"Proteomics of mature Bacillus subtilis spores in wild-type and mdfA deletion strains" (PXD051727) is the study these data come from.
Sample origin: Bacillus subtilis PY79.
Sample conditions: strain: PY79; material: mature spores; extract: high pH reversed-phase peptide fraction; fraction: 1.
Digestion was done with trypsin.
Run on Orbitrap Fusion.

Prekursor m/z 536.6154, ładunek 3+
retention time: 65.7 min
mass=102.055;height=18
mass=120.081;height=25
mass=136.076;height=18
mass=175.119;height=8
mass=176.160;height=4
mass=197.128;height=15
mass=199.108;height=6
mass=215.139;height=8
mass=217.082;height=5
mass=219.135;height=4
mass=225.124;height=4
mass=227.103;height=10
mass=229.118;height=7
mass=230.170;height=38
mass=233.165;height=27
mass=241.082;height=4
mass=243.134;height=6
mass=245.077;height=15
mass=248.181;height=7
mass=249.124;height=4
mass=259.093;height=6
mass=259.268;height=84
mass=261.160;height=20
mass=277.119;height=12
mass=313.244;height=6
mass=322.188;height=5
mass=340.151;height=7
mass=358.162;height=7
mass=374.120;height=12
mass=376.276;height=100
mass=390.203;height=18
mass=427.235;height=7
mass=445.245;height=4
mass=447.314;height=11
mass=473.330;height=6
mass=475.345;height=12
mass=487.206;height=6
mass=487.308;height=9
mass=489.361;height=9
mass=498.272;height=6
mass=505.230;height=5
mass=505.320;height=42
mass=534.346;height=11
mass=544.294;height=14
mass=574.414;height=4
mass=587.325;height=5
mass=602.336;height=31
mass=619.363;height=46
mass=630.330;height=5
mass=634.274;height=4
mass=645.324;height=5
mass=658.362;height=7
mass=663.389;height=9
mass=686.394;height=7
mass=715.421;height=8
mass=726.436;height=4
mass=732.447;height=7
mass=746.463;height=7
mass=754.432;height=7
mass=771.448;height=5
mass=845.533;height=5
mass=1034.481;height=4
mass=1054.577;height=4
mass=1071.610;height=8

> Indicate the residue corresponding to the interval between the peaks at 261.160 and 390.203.
Between the peaks lies a gap of 129.043, matching glutamate (E), for which the residue mass is 129.043.

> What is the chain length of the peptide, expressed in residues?
The peptide has 11 residues.

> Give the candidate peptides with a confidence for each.
1. LFEIDEELNEK[+229.1629] 0.99

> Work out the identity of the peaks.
{"y1 +K[+229.1629]": 376.276, "y2 +E": 505.320, "y3 +N": 619.363, "y4 +L": 732.447, "b2 +LF": 261.160, "b3 +E": 390.203, "y2-H2O": 487.308, "y3-NH3": 602.336, "y4-NH3": 715.421, "a2": 233.165, "int EID-H2O": 340.151, "int EID": 358.162, "int DEE": 374.120, "int EIDE": 487.206, "int FEID": 505.230, "imm. E": 102.055, "imm. F": 120.081, "cleaved tag": 230.170}